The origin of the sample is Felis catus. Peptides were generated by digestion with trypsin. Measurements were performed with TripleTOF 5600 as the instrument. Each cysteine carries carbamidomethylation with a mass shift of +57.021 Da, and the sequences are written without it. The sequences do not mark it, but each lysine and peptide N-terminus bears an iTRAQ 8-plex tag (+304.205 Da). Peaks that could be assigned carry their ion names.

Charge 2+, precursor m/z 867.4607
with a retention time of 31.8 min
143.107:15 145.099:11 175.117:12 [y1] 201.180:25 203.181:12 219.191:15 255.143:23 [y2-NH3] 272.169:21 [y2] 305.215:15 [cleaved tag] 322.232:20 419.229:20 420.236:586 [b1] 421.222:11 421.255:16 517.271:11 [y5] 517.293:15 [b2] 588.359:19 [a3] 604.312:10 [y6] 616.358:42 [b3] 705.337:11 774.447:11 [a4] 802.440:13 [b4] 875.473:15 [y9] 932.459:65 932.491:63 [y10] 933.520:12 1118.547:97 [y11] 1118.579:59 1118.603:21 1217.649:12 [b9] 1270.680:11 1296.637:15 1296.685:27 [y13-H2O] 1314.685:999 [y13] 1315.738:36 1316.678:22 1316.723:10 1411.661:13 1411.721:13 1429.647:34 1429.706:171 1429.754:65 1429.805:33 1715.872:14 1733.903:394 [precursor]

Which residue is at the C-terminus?
Arginine (R)

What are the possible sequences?
DPVWGGLTSSSAPR - 99%

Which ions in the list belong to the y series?
y1, y2, y5, y6, y9, y10, y11 and y13.

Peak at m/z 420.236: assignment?
Peak m/z 420.236 -> b1: the first residue (D), charge 1+.

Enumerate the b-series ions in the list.
b1, b2, b3, b4 and b9.

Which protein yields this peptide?
Perilipin 4 (PLIN4, A0ABI8ARC9), residues 1354 to 1367.